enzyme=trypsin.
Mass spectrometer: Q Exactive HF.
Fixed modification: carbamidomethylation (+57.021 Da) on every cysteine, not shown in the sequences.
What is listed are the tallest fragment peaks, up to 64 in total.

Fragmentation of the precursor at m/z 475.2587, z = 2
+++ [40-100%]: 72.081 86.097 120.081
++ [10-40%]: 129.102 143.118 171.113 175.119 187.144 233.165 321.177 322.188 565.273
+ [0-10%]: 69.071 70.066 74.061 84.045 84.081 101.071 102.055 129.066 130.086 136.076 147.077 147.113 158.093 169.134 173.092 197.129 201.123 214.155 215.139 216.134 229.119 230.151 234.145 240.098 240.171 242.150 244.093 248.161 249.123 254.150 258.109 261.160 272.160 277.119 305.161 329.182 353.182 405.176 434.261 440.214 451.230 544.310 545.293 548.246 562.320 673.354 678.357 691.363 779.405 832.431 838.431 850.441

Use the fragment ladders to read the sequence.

The precursor's neutral mass is 948.503 Da, given m/z 475.2587 and charge 2+.

y fragments, read from the C-terminus, starting with one water and one proton (19.018):
y1 175.119: +156.101 = R
y2 322.188: +147.069 = F
y3 451.230: +129.042 = E
y4 565.273: +114.043 = N
y5 678.357: +113.084 = L/I
y6 779.405: +101.048 = T
y7 850.441: +71.036 = A
Between the last y ion and the whole peptide (MH+): 99.07 = V

b series from the N-terminal end, starting value H+ (1.007):
b2 171.113: +170.106 = a gap (could be A + V, or G + L/I, in either order)
b3 272.160: +101.047 = T

Matched to VATINEFR, 948.503 Da calc. The masses do not tell L from I, so that choice is not read from the ladders.

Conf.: 99%
Peaks accounted for: imm(L/I) at 86.097, imm(V) at 72.081, imm(F) at 120.081, a2 at 143.118, y4 at 565.273, internal TI-CO at 187.144, y2 at 322.188, b2 at 171.113, y1 at 175.119, y6 at 779.405, internal TI-H2O at 197.129, imm(E-H2O) at 84.045, y5 at 678.357, internal EF at 277.119, y3 at 451.230, internal NE at 244.093, y1-NH3 at 158.093, b3-H2O at 254.150, y4-NH3 at 548.246, y2-NH3 at 305.161, y7 at 850.441, imm(T) at 74.061, internal EF-CO at 249.123, b3 at 272.160, internal AT at 173.092, internal TIN at 329.182, internal TI at 215.139, imm(E) at 102.055, y7-H2O at 832.431